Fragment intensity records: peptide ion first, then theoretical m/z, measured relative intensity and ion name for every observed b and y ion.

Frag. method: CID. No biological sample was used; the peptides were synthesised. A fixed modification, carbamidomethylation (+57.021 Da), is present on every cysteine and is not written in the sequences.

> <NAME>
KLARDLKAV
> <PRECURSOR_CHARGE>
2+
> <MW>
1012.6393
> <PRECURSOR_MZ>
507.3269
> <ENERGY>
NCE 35
885.552|10 y8
825.531|13 b7
772.468|11 y7
701.430|1 y6
697.436|18 b6
584.352|40 b5
545.329|1 y5
469.325|2 b4
448.787|100 b8(2+)
443.279|7 y8(2+)
430.302|19 y4
413.269|75 b7(2+)
349.221|1 b6(2+)
317.218|4 y3
313.223|2 b3
242.186|8 b2
189.123|4 y2

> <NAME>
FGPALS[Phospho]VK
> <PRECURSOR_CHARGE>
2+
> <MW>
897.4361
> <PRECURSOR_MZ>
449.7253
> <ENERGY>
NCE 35
752.338|5 b7
751.375|8 y7
694.354|23 y6
653.269|9 b6
597.301|6 y5
526.264|6 y4
486.271|10 b5
413.180|16 y3
376.191|7 y7(2+)
373.187|5 b4
347.680|100 y6(2+)
302.150|3 b3
299.154|35 y5(2+)
246.181|9 y2
205.097|12 b2
147.113|9 y1

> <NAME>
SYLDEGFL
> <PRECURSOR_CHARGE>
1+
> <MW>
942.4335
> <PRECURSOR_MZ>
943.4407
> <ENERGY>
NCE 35
812.346|100 b7
693.345|10 y6
665.278|18 b6
608.256|8 b5
580.261|6 y5
479.214|4 b4
465.234|3 y4
364.187|1 b3

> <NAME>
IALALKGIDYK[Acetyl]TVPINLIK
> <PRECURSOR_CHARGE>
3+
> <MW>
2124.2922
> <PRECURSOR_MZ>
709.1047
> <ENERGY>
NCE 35
1428.846|4 b13
1329.778|1 b12
1228.730|5 b11
1067.682|2 y9
1058.625|6 b10
1006.611|3 y18(2+)
990.101|12 b18(2+)
971.093|21 y17(2+)
933.559|5 b17(2+)
914.551|12 y16(2+)
897.577|41 y8
895.561|14 b9
879.032|6 y15(2+)
877.017|3 b16(2+)
822.490|3 y14(2+)
819.995|2 b15(2+)
796.529|18 y7
780.534|12 b8
763.453|1 b14(2+)
758.443|5 y13(2+)
729.932|2 y12(2+)
697.461|100 y6
673.390|9 y11(2+)
667.450|5 b7
665.392|22 b12(2+)
615.876|12 y10(2+)
614.869|28 b11(2+)
610.429|12 b6
600.408|5 y5
534.345|9 y9(2+)
529.816|3 b10(2+)
487.324|2 y4
482.334|8 b5
449.292|3 y8(2+)
448.284|1 b9(2+)
398.768|4 y7(2+)
373.281|1 y3
369.250|5 b4
349.234|4 y6(2+)
334.229|2 b7(2+)
298.213|2 b3
260.197|2 y2

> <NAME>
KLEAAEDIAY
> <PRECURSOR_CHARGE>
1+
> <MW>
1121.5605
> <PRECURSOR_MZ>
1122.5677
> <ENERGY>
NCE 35
941.494|100 b9
881.389|1 y8
870.457|94 b8
757.373|40 b7
642.346|19 b6
610.272|2 y5
513.303|7 b5
442.266|3 b4
371.229|2 b3

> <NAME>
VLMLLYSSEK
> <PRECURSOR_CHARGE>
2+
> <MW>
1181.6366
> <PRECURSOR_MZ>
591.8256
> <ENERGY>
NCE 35
1083.575|3 y9
1036.538|3 b9
970.491|100 y8
907.496|1 b8
839.451|52 y7
820.464|12 b7
733.432|25 b6
726.367|63 y6
613.283|82 y5
570.368|55 b5
542.291|16 y9(2+)
485.749|23 y8(2+)
457.284|26 b4
450.219|35 y4
363.187|22 y3
344.200|26 b3
276.155|2 y2
213.160|28 b2